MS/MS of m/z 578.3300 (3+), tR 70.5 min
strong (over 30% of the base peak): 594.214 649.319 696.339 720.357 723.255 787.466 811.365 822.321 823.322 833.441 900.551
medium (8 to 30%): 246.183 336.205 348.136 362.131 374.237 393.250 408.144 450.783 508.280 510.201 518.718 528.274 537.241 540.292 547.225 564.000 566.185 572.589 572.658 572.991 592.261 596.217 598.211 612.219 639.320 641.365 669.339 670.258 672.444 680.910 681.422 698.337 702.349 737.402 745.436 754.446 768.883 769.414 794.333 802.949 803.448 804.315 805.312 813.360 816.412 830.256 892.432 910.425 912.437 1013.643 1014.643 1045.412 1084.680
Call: KDEYLALLDK[+57.0215]LNIK
How sure: 75%
Runners-up: anything else - 25%
Measured neutral mass: 1731.968 Da
Peak annotations: 374.237 = y3; 672.444 = y5; 787.466 = y6; 900.551 = y7; 450.783 = y7^2; 1013.643 = y8; 1084.680 = y9; 680.910 = y11^2; 745.436 = y12^2; 802.949 = y13^2; 649.319 = b5; 720.357 = b6; 833.441 = b7; 737.402 = b12^2; 702.349 = b6-H2O; 816.412 = b7-NH3; 572.658 = p-NH3^3; 408.144 = int. DEY; 528.274 = int. DK[+57.0215]LN; 572.991 = p-NH3^3 isotope; 803.448 = y13^2 isotope; 1014.643 = y8 isotope

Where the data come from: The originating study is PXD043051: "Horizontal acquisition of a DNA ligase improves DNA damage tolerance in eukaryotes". Taxon: Adineta vaga. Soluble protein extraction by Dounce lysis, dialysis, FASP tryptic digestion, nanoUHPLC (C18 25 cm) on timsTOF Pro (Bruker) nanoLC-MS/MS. The sample: material: whole animal soluble protein extract. Digest: trypsin. Analysis was carried out on timsTOF Pro.